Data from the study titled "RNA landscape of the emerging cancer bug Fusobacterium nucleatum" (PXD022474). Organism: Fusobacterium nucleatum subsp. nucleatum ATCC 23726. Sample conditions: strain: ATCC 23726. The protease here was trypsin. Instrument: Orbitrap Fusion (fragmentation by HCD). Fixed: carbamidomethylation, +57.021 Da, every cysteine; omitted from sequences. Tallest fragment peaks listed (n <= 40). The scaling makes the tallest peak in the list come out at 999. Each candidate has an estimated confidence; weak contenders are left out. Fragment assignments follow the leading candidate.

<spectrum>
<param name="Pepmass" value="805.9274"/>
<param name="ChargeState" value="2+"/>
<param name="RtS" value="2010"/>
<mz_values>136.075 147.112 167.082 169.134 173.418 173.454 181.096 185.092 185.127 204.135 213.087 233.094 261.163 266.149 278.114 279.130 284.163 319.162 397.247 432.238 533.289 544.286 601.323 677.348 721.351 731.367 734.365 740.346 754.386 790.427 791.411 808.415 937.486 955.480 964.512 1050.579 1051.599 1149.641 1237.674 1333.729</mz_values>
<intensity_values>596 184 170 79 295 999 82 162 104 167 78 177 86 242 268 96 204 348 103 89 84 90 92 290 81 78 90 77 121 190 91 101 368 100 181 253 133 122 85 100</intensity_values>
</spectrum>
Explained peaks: 147.112: y1 +K; 204.135: y2 +G; 319.162: y3 +N(+0.98); 432.238: y4 +I; 533.289: y5 +T; 677.348: y7 +GS; 790.427: y8 +L; 937.486: y9 +F; 1050.579: y10 +I; 1149.641: y11 +V; 1333.729: y13 +PS; 278.114: b2 +YN; 167.082: internal-PS-H2O; 185.092: internal-PS; 136.075: imm Y
Top candidate: YNPSVIFLGSTIN(+0.98)GK (confidence 70%); YNPSVIFLGSTLN(+0.98)GK (confidence 30%)
Leucine and isoleucine cannot be told apart here.
Neutral mass: 1609.840 Da